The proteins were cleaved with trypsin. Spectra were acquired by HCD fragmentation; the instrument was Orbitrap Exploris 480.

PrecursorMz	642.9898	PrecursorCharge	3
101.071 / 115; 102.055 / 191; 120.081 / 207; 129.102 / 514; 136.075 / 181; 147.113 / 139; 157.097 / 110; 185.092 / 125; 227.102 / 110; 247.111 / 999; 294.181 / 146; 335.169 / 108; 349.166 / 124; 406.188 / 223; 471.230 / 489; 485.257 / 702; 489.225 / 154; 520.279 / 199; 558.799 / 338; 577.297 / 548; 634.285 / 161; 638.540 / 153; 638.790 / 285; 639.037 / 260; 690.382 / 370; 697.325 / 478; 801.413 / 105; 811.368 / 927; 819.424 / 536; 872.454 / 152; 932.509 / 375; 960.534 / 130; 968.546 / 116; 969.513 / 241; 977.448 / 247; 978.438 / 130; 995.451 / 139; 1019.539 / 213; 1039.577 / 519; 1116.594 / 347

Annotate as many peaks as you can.
147.11 is y1 | 294.18 is y2 | 520.28 is y4 | 577.30 is y5 | 690.38 is y6 | 819.42 is y7 | 932.51 is y8 | 1019.54 is y9 | 1116.59 is y10 | 558.80 is y10++ | 471.23 is b4 | 697.33 is b6 | 349.17 is b6++ | 811.37 is b7 | 406.19 is b7++ | 995.45 is b9 | 129.10 is y1-H2O | 801.41 is y7-H2O | 977.45 is b9-H2O | 489.23 is b9-H2O++ | 157.10 is internal-PS-CO | 185.09 is internal-PS | 227.10 is internal-PE | 102.06 is imm. E | 120.08 is imm. F

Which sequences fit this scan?
ARENPENPSIELGPEFK
Reliability: very high, 99%

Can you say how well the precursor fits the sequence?
Against the calculated m/z of 642.9900, the error is -0.4 ppm.

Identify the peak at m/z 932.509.
The identity of the m/z 932.509 peak is y8: the last 8 residues (IELGPEFK), charge 1+.